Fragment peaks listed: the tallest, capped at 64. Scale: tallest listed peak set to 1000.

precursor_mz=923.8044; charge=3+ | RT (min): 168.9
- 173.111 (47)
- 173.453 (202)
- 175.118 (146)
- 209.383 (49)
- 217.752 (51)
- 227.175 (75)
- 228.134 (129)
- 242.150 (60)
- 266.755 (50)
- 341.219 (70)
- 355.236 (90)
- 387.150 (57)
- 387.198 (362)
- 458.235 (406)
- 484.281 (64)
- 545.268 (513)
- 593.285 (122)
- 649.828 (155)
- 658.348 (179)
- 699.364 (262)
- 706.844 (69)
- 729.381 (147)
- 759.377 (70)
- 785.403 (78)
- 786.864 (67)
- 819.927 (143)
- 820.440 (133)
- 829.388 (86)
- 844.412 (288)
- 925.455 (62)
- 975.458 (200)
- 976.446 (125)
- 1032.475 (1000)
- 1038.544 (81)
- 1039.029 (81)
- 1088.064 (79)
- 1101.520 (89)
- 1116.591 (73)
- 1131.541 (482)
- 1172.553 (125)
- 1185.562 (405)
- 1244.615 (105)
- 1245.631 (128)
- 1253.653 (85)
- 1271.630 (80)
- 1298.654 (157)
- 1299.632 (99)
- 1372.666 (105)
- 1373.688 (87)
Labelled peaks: 175.118 y1; 387.198 y3; 458.235 y4; 545.268 y5; 658.348 y6; 729.381 y7; 844.412 y8; 975.458 y9; 1032.475 y10; 1131.541 y11; 1244.615 y12; 1372.666 y13; 227.175 b2; 355.236 b3; 484.281 b4; 829.388 b7; 1185.562 b10; 1298.654 b11; 925.455 b8-NH3; 228.134 LN internal; 242.150 LQ internal; 341.219 IVQ internal; 387.150 QEE internal
Shortlist:
* LLQEESELNEIVQLVGMDALSAPDR, probability 99%
Modifications: none
Elemental formula: C118H197N31O43S
Calculated mass: 2768.3902 Da
Mass error: +0.4 ppm
Explained intensity: 66%
Backbone bonds with an ion: 18 of 24
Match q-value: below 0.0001
Order taken from the database: E5-E7, L8-E10, P23-D24

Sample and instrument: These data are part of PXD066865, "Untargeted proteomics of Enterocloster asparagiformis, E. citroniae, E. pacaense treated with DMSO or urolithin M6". Sample details: material: cell lysate; treatment: vehicle (DMSO); time: 4 h. Proteolysis was carried out with trypsin. The mass spectrometer used for acquisition was Orbitrap Fusion.